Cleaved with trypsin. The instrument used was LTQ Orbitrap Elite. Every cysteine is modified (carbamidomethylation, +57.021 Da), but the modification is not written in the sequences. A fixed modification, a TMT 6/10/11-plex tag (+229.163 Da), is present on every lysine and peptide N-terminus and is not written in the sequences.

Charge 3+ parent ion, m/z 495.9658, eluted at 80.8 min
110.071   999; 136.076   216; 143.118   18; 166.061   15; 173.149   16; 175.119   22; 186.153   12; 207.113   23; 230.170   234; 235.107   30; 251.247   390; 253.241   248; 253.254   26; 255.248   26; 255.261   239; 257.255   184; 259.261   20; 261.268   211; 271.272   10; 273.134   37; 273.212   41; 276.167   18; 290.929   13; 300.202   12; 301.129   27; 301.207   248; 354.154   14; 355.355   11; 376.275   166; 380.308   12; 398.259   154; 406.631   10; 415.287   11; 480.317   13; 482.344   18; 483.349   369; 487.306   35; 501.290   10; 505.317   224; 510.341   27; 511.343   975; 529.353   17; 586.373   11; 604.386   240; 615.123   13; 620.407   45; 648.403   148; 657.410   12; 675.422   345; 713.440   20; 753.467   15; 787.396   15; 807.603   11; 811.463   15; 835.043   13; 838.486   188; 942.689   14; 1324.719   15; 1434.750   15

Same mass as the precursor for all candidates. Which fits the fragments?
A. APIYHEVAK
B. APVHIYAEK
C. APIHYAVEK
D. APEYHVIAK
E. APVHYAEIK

C, peptide APIHYAVEK.

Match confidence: 99%
Assigned peaks: 110.071 (imm(H)) | 136.076 (imm(Y)) | 207.113 (int. YA-CO) | 230.170 (whole tag) | 235.107 (int. YA) | 273.134 (int. HY-CO) | 273.212 (a1+) | 301.129 (int. HY) | 301.207 (b1+) | 376.275 (y1+) | 398.259 (b2+) | 483.349 (a3+) | 487.306 (y2-H2O+) | 505.317 (y2+) | 511.343 (b3+) | 586.373 (y3-H2O+) | 604.386 (y3+) | 620.407 (a4+) | 648.403 (b4+) | 657.410 (y4-H2O+) | 675.422 (y4+) | 811.463 (b5+) | 838.486 (y5+)